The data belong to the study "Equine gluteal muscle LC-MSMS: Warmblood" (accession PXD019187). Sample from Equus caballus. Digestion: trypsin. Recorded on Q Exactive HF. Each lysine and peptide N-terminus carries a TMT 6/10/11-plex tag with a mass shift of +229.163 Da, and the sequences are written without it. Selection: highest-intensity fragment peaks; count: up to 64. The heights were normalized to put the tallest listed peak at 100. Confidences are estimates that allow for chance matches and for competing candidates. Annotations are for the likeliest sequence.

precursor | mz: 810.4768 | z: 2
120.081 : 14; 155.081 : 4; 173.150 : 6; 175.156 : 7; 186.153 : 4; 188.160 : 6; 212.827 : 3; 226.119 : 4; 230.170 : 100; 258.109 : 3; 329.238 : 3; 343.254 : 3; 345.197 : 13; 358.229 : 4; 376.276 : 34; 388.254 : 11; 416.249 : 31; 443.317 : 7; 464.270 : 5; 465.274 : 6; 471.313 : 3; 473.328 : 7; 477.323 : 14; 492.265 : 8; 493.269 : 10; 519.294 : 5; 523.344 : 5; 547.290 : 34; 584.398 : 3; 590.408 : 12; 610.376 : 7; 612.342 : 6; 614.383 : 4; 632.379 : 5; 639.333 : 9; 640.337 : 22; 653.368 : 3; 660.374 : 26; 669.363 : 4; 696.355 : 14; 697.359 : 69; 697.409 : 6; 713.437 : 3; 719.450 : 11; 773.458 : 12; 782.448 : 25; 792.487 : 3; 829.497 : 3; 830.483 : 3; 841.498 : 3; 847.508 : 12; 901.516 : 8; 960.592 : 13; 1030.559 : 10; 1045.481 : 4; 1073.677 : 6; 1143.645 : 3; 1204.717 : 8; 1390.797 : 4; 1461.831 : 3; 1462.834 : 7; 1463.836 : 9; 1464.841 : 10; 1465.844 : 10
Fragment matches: y1 +K at 376.276, y2 +T at 477.323, y3 +L at 590.408, y4 +E at 719.450, y5 +Q at 847.508, y6 +I at 960.592, y7 +I at 1073.677, y8 +M at 1204.717, b1 +W at 416.249, b2 +M at 547.290, b3 +I at 660.374, b4 +I at 773.458, b5 +Q at 901.516, b6 +E at 1030.559, b7 +L at 1143.645, y5-H2O at 829.497, y5-NH3 at 830.483, a1 at 388.254, a2 at 519.294, a3 at 632.379, whole tag at 230.170
Best match: WMIIQELTK 0.99
Modified residues: only the fixed ones; Formula: C70[13C]8H128N14[15N]2O18S; Precursor error: -8.1 ppm; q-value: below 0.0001; Neutral mass: 1618.939 Da; Residues the ladder does not order: none